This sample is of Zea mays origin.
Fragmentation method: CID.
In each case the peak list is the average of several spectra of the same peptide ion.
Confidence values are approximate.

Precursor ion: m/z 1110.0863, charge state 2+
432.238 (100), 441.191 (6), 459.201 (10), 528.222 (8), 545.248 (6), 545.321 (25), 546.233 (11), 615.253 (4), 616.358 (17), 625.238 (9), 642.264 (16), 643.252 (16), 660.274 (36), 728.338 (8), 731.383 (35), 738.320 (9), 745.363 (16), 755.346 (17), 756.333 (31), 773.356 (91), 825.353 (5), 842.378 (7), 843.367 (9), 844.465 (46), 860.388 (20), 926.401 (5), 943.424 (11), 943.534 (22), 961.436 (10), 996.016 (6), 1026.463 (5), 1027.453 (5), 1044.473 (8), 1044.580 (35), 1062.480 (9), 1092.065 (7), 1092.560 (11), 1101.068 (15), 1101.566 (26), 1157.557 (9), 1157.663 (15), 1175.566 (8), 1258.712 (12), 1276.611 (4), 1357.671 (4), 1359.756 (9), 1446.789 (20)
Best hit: LDTESNISTTLTVLDALPSTK
ID confidence: high, 99%
Modifications: none; Molecular formula: C95H163N23O37; Intensity explained: 91%; Bond coverage: 15 of 20; Residues whose order the peaks leave open: L1-D2, T3-E4, P18-K21
Ion assignments: {"432.238": "y(4)", "545.321": "y(5)", "616.358": "y(6)", "731.383": "y(7)", "844.465": "y(8)", "943.534": "y(9)", "1044.580": "y(10)", "1157.663": "y(11)", "1258.712": "y(12)", "1359.756": "y(13)", "1446.789": "y(14)", "996.016": "y(19)^2+", "459.201": "b(4)", "546.233": "b(5)", "660.274": "b(6)", "773.356": "b(7)", "860.388": "b(8)", "961.436": "b(9)", "1062.480": "b(10)", "1175.566": "b(11)", "1276.611": "b(12)", "441.191": "b(4)-H2O", "528.222": "b(5)-H2O", "642.264": "b(6)-H2O", "643.252": "b(6)-NH3", "755.346": "b(7)-H2O", "756.333": "b(7)-NH3", "842.378": "b(8)-H2O", "843.367": "b(8)-NH3", "943.424": "b(9)-H2O", "1044.473": "b(10)-H2O", "1157.557": "b(11)-H2O", "1357.671": "b(13)-H2O", "745.363": "a(7)", "1101.068": "precursor-H2O^2+", "1101.566": "precursor-NH3^2+"}